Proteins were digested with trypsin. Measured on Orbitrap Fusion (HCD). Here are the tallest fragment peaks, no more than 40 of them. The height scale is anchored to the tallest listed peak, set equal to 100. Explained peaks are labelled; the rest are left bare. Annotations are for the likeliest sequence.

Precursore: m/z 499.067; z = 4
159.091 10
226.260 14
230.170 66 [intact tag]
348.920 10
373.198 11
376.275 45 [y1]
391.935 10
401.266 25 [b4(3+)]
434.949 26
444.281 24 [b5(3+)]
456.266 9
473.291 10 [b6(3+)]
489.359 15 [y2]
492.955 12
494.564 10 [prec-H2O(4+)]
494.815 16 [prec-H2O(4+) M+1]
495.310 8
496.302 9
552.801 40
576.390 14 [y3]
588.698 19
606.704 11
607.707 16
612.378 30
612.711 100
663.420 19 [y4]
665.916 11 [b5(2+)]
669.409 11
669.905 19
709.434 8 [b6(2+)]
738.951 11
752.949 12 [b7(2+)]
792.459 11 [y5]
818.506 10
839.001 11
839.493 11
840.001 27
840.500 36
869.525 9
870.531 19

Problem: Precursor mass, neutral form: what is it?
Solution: A neutral mass of 1992.239 Da follows from (m/z − 1.00728) × 4.

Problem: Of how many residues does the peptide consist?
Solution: 9 residues long.

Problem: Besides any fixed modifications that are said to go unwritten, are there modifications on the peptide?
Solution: Yes. On the peptide: a TMT 6/10/11-plex tag on the N-terminus, a TMT 6/10/11-plex tag on K1, a TMT 6/10/11-plex tag on K2 and a TMT 6/10/11-plex tag on K9.

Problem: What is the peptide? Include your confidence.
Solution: (tmt)-K(tmt)K(tmt)QEESSLK(tmt)
Conf.: 99%

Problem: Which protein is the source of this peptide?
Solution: Serine/threonine-protein kinase WNK1 (WNK1, Q9H4A3), residues 582 to 590.